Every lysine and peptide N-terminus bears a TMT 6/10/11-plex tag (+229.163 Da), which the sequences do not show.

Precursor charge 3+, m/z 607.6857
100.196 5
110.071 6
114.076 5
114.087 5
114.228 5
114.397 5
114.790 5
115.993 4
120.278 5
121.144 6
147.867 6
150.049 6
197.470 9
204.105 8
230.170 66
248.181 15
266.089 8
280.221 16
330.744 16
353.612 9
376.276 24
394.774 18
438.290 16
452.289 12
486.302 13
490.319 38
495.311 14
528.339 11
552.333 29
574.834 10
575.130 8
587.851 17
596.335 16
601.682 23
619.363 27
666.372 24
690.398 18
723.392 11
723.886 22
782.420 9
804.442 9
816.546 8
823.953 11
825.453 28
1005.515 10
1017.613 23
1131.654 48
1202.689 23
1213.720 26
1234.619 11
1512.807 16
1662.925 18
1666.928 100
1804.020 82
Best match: KTQSNNAENK
Match probability: 99%
PTMs: only the fixed ones
Formula: C68[13C]12H136N19[15N]3O25
Precursor error: -0.4 ppm
Bonds covered: 8 of 9
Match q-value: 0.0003
From protein: Serine/threonine-protein kinase MARK2 (MARK2, A0A8C0MX65)
Organism: Canis lupus
Measured neutral mass: 1820.035 Da
Identified fragments: 230.170 intact tag | 1131.654 b6 | 490.319 y2 | 619.363 y3 | 376.276 y1 | 666.372 b8++ | 601.682 parent-H2O+++ | 1202.689 b7 | 1017.613 b5 | 690.398 y4 | 452.289 b4++ | 1234.619 y9 | 723.392 b9++ | 1005.515 y7 | 804.442 y5 | 816.546 b3

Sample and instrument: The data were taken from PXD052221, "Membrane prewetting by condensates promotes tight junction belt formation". The material is from Canis lupus familiaris. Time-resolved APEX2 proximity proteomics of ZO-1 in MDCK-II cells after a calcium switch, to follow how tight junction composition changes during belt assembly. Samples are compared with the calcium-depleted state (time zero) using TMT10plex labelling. Conditions of this sample: strain: MDCK-II. The protease used was trypsin. For these measurements the instrument was Orbitrap Fusion Lumos.